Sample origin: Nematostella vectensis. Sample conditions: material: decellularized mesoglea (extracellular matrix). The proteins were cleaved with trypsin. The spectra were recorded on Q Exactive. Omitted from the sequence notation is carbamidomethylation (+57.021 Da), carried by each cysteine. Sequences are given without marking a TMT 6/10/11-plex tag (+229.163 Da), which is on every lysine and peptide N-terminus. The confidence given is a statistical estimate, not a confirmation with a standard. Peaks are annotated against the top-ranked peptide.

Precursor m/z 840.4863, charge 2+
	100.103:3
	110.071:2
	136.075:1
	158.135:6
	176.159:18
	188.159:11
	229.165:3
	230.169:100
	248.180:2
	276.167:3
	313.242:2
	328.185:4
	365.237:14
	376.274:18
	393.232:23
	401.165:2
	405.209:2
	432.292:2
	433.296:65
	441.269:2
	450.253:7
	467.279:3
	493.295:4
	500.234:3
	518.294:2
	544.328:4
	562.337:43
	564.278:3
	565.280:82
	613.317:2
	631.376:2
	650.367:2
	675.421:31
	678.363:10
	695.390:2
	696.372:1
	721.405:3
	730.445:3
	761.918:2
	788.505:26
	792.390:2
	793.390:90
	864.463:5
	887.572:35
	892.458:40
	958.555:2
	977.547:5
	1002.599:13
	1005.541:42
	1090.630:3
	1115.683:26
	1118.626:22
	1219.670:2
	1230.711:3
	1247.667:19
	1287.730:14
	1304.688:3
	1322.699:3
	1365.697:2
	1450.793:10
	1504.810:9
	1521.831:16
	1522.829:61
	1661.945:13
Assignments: 376.274 = y1 +K, 433.296 = y2 +G, 562.337 = y3 +E, 675.421 = y4 +I, 788.505 = y5 +L, 887.572 = y6 +V, 1002.599 = y7 +D, 1115.683 = y8 +L, 1230.711 = y9 +D, 1287.730 = y10 +G, 393.232 = b1 +Y, 450.253 = b2 +G, 565.280 = b3 +D, 678.363 = b4 +L, 793.390 = b5 +D, 892.458 = b6 +V, 1005.541 = b7 +L, 1118.626 = b8 +I, 1247.667 = b9 +E, 1304.688 = b10 +G, 544.328 = y3-18, 493.295 = y7-17^2, 365.237 = a1, 650.367 = a4, 864.463 = a6, 977.547 = a7, 1090.630 = a8, 1219.670 = a9, 328.185 = int LDV, 401.165 = int GDLD, 441.269 = int LDVL, 136.075 = Imm-Y, 230.169 = tag ion
Ranking:
- YGDLDVLIEGK | 99%
Modified residues: only the fixed ones | Chemical formula: C71[13C]8H128N14[15N]2O23 | Calculated mass: 1678.9547 Da | Mass error: +2.0 ppm | Intensity explained: 80% | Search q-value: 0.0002 | Precursor neutral mass: 1678.958 Da | Order taken from the database: none